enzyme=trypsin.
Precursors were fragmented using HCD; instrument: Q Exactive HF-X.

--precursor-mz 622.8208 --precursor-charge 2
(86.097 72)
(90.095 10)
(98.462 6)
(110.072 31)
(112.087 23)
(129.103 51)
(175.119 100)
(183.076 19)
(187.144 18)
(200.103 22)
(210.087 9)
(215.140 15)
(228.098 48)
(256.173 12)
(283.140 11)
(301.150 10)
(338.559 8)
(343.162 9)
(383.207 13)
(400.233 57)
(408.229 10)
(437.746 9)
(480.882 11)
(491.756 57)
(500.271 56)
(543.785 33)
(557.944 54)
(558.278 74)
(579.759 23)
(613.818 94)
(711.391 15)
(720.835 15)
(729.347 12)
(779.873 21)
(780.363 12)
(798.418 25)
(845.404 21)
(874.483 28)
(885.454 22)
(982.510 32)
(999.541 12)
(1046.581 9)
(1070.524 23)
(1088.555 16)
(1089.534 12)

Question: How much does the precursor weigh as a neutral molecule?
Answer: Mass (neutral) 1243.627 Da, computed as (m/z − 1.00728) × 2.

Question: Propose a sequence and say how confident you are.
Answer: GTSPSSATRPQR
Confidence: 99%

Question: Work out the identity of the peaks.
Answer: 175.119 y1, 613.818 p-18^2, 400.233 y3, 491.756 y9-17^2, 500.271 y9^2, 228.098 b3-18, 543.785 y10^2, 982.510 y9-17, 798.418 y7-17, 112.087 R-17 immonium, 1070.524 b11, 885.454 y8-17, 711.391 y6-17, 383.207 y3-17, 999.541 y9, 408.229 y7^2, 343.162 b4

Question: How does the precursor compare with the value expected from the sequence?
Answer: The error is +0.1 ppm, given a calculated m/z of 622.8207.